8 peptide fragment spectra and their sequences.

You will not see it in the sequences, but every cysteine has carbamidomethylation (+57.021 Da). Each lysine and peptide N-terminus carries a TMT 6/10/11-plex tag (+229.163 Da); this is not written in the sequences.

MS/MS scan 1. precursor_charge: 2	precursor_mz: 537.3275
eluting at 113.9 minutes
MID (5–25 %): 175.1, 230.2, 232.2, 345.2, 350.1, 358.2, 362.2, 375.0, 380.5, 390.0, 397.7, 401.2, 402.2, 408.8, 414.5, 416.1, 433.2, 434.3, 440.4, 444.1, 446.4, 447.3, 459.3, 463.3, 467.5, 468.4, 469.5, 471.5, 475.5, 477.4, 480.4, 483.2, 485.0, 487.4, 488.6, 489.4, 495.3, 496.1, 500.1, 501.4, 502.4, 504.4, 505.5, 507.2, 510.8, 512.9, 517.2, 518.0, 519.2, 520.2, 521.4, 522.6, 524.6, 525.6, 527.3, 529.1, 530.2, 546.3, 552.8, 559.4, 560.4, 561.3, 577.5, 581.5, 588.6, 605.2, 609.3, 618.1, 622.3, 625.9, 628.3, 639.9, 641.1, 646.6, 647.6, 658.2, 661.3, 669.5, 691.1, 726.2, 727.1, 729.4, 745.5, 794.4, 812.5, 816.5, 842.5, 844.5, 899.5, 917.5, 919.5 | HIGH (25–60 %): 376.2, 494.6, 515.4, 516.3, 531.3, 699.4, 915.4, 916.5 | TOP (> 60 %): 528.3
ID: DAVIAISR
Probability: 0.99
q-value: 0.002 | Residues the ladder does not order: none
Matched peaks:
prec-H2O++ 528.3
b5 699.4
b3 515.4
y7 729.4
b6 812.5
b7 899.5
b4 628.3
b1 345.2
y4 446.4
b2 416.1
y5 559.4
y1 175.1
b6-H2O 794.4
a3 487.4
y3-NH3 358.2

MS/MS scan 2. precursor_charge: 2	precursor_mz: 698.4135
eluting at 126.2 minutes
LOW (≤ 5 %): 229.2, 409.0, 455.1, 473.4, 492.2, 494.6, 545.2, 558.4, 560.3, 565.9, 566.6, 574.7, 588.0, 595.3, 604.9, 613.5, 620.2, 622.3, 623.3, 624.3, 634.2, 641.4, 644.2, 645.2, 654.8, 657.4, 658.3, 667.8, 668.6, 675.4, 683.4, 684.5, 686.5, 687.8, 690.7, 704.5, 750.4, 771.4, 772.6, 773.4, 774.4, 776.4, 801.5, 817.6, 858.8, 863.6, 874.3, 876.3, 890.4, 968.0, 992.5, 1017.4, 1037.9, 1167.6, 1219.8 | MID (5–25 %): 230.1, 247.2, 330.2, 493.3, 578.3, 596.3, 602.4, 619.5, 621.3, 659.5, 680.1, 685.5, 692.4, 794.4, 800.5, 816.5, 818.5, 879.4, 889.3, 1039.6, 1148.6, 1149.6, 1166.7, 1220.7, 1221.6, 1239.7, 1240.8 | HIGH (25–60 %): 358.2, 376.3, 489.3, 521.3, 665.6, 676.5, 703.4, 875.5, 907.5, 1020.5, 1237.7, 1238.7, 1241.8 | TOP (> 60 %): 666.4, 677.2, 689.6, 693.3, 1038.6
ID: QYGDTLLK
Probability: 0.99
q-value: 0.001 | Organism: Rattus norvegicus | Residues the ladder does not order: none
Matched peaks:
y7 1038.6
b4 693.3
prec-H2O++ 689.6
y1 376.3
b1 358.2
y4 703.4
b7 1020.5
y2 489.3
y6 875.5
b6 907.5
b2 521.3
y3 602.4
a1 330.2
b5 794.4
y5 818.5
y4-H2O 685.5
y7 isotope 1039.6
b3 578.3
a2 493.3
a6 879.4
y5-H2O 800.5
y4 isotope 704.5
b3-H2O 560.3
a7 992.5
b5-H2O 776.4
b4-H2O 675.4

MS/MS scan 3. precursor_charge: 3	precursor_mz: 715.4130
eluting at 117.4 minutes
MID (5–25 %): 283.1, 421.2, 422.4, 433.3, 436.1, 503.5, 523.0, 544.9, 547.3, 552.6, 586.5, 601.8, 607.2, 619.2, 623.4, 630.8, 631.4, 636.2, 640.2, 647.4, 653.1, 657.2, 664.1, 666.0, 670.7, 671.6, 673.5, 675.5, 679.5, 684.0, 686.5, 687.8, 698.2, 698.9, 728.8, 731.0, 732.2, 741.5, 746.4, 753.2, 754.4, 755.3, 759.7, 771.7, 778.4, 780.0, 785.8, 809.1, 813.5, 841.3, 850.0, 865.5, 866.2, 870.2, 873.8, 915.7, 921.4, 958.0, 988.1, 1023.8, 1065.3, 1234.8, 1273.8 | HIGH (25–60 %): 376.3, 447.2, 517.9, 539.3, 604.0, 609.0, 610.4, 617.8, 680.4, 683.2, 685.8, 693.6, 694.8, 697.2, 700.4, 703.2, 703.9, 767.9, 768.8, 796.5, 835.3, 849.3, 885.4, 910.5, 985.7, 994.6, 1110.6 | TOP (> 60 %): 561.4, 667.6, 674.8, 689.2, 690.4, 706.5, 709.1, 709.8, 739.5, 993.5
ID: KGNIYSINEGYAK
Probability: 0.99
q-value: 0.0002 | Organism: Rattus norvegicus | Residues the ladder does not order: K1-I4
Matched peaks:
b8++ 674.8
b6++ 561.4
b9++ 739.5
y4 667.6
b10++ 767.9
y6 910.5
y3 610.4
y2 447.2
b7++ 617.8
b5++ 517.9
b12++ 885.4
y5 796.5
y8 1110.6
b11++ 849.3
y1 376.3
y9 1273.8
b7 1234.8
y7 1023.8
y5-H2O 778.4

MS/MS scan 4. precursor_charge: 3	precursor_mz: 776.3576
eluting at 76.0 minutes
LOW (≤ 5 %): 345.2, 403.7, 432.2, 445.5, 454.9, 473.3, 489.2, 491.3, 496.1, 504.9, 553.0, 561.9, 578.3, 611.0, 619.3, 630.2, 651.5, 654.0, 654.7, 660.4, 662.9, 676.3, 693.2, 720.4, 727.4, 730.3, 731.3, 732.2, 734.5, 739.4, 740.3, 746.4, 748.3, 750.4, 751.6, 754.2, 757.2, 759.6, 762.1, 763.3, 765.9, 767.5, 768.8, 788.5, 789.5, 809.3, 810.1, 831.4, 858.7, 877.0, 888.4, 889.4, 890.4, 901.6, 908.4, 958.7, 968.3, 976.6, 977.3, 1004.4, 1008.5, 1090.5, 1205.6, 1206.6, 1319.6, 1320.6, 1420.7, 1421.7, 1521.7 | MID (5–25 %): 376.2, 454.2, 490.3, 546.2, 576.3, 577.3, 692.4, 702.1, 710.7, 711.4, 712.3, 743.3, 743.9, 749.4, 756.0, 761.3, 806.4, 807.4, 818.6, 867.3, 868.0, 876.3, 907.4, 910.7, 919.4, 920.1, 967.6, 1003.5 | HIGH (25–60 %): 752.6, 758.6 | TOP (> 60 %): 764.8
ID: DSGSPTGGDSDNTTGGDSNK
Probability: 0.99
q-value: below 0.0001 | Residues the ladder does not order: D1-G3, P5-G7, G8-D9
Matched peaks:
b14-H2O++ 752.6
y6 806.4
b13++ 710.7
y5 749.4
y3 577.3
b4 576.3
y7 907.4
y2 490.3
y16++ or b17++ 876.3
y1 376.2
b18++ 919.4
y6 isotope 807.4
b9 1003.5
y4 692.4
y7++ 454.2
y17++ 920.1
b14++ 761.3
b13 1420.7
y11++ 662.9
b11 1205.6
y5 isotope 750.4
y7 isotope 908.4
b12 1319.6
b19++ 976.6
a6 746.4
b10 1090.5
b9 isotope 1004.4
y6++ 403.7
y6-H2O 788.5
y3 isotope 578.3
y2 isotope 491.3
b7 831.4
b12 isotope 1320.6
y7-H2O 889.4
b12++ 660.4
y10++ 619.3
b16-H2O++ 809.3
b13 isotope 1421.7
b11 isotope 1206.6
y4 isotope 693.2
b14 1521.7
y7-H2O isotope 890.4

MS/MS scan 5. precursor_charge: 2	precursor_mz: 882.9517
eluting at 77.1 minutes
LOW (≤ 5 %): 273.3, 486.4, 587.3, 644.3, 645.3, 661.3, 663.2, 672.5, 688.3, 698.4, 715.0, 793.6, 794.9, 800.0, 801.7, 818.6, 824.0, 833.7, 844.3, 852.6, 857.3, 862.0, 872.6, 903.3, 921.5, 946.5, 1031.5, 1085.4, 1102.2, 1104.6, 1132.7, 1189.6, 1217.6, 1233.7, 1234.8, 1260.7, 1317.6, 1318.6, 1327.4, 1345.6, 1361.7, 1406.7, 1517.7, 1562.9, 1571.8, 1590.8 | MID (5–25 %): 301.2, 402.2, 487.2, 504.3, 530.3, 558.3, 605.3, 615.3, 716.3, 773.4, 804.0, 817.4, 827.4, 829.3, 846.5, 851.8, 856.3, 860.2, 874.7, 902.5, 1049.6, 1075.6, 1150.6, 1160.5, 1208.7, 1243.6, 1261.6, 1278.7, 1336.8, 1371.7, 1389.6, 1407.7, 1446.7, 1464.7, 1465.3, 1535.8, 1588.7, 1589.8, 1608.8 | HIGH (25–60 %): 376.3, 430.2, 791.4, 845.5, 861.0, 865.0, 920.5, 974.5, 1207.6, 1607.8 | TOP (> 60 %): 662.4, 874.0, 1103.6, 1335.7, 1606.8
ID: AEGAGTEEEGTQK
Probability: 0.99
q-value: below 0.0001 | Organism: Rattus norvegicus | Residues the ladder does not order: none
Matched peaks:
prec-H2O++ 874.0
b9 1103.6
y4 662.4
y11 1335.7
b8 974.5
y9 1207.6
b7 845.5
y5 791.4
b2 430.2
y6 920.5
y1 376.3
b12 1389.6
y7 1049.6
b3 487.2
b4 558.3
y12 1464.7
y10 1278.7
y8 1150.6
a4 530.3
b6 716.3
b5 615.3
y2 504.3
y11 isotope 1336.8
a2 402.2
b11 1261.6
y3 605.3
b10 1160.5
y6-H2O 902.5
y12-H2O 1446.7
b1 301.2
b12-H2O 1371.7
b11-H2O 1243.6
y9 isotope 1208.7
y5-H2O 773.4
b7-H2O 827.4
b7 isotope 846.5
a1 273.3
y11-H2O 1317.6
b9 isotope 1104.6
a12 1361.7
a8 946.5
b6-H2O 698.4
y9-H2O 1189.6
y7-H2O 1031.5
y2-H2O 486.4
y4 isotope 663.2
y10-H2O 1260.7
b9-H2O 1085.4
y6 isotope 921.5
y6-H2O isotope 903.3

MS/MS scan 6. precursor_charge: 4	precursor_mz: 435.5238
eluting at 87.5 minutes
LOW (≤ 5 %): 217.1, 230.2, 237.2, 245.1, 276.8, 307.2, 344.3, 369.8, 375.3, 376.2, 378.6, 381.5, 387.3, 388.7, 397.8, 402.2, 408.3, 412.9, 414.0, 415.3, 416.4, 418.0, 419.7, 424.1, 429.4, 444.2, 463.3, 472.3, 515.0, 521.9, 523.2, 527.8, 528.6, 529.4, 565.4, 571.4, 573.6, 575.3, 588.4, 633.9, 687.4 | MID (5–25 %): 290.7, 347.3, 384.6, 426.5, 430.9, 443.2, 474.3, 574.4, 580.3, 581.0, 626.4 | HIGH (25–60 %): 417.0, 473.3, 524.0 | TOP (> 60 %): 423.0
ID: GGVHLTKDPK
Probability: 0.99
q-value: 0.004 | Organism: Rattus norvegicus | Residues the ladder does not order: G1-V3, K7-D8
Matched peaks:
b8+++ 423.0
y2 473.3
y5++ 524.0
b4 or y6++ 580.3
b4++ 290.7
b3 443.2
y2 isotope 474.3
b5++ 347.3
y1 376.2
a3 415.3
b6++ 397.8
b8++ 633.9
b3 isotope 444.2

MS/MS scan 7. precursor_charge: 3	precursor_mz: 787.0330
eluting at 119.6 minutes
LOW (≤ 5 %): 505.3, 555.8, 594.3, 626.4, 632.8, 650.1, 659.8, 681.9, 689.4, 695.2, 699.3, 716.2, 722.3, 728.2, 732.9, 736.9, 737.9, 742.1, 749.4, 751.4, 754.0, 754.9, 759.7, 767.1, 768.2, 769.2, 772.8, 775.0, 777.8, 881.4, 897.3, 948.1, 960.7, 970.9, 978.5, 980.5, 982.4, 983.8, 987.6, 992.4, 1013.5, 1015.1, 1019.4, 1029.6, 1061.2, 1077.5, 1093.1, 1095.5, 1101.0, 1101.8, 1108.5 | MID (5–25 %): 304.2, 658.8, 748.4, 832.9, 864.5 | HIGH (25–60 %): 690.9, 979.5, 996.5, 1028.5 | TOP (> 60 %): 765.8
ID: YGSIVDDERLSAEEM(ox)DER
Probability: 0.99
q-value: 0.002 | Organism: Rattus norvegicus | Residues the ladder does not order: Y1-D6, R9-E13, M15-D16
Matched peaks:
b16++ 1028.5
b7 979.5
y11++ 690.9
y2 304.2
b6 864.5
y12++ 748.4
b13++ 832.9
y11-H2O++ 681.9
b17++ 1093.1
y9-H2O 1077.5
b14++ 897.3
b7 isotope 980.5
y10++ 626.4
y5 695.2

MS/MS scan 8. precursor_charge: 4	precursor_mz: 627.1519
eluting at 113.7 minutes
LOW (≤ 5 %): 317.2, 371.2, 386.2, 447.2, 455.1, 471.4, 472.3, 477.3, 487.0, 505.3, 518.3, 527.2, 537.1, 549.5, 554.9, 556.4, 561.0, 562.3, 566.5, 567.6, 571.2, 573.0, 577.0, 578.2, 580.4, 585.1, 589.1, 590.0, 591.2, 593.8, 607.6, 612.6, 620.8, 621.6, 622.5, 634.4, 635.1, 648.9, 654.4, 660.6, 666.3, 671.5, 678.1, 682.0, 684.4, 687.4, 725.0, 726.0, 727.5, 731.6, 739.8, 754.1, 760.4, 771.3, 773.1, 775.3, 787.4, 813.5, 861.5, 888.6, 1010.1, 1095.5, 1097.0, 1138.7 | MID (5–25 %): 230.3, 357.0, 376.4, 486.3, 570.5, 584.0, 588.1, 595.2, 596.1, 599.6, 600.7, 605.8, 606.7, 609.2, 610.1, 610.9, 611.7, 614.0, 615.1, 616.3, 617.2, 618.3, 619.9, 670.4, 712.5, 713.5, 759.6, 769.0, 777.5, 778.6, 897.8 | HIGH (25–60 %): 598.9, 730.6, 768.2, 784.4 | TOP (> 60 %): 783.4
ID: SPLSKPAVTPKPPAAK
Probability: 0.99
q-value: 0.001 | Organism: Rattus norvegicus | Residues the ladder does not order: P2-K5, P6-A7, P10-K11
Matched peaks:
b11+++ 598.9
y15+++ 730.6
y11++ 768.2
y5 712.5
b5++ 486.3
y7++ 584.0
b8-H2O++ 610.9
b9++ 670.4
b8++ 619.9
b7++ 570.5
y5 isotope 713.5
y5++ 357.0
y1 376.4
b1 317.2
a2 386.2
y2 447.2
y3 518.3

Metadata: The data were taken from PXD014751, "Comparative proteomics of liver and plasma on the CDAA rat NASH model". The sample derives from Rattus norvegicus. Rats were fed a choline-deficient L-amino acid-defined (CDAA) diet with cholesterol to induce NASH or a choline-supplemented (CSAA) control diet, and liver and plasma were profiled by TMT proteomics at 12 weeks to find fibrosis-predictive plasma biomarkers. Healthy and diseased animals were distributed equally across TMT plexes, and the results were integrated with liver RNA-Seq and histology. Experimental condition: strain: Han Wistar (RjHan:WI); time: 12 weeks on diet; diet: CDAA and CSAA animals mixed in one TMT plex. Proteolytic enzyme: trypsin. Spectra were acquired by CID fragmentation; the instrument was Orbitrap Fusion Lumos. The fragment scans are low resolution (about ±0.5 m/z).